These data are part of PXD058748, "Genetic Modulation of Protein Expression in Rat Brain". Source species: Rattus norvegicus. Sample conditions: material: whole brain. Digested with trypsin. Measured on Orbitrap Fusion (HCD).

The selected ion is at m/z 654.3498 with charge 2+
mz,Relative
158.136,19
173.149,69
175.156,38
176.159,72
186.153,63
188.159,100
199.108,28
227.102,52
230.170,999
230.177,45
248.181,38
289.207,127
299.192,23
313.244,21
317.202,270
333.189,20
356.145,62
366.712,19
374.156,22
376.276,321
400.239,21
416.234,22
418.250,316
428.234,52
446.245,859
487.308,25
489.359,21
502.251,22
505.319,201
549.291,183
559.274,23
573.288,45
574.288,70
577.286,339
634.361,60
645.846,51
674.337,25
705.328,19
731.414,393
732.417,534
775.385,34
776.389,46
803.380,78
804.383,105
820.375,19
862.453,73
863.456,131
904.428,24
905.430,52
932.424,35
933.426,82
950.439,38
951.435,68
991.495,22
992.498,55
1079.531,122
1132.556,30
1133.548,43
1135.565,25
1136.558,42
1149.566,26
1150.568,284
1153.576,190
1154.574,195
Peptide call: [+229.1629]-SEMPEEK[+229.1629] (prob. 0.99)
PTMs: a TMT 6/10/11-plex tag on the N-terminus and a TMT 6/10/11-plex tag on K7 | Calculated monoisotopic mass: 1306.6844 Da
Interpreted peaks:
mz,ion
376.276,y1
505.319,y2
634.361,y3
731.414,y4
862.453,y5
991.495,y6
317.202,b1
446.245,b2
577.286,b3
674.337,b4
803.380,b5
932.424,b6
487.308,y2-18
428.234,b2-18
559.274,b3-18
289.207,a1
418.250,a2
549.291,a3
775.385,a5
904.428,a6
199.108,internal-PE-28
227.102,internal-PE
356.145,internal-PEE
230.170,whole tag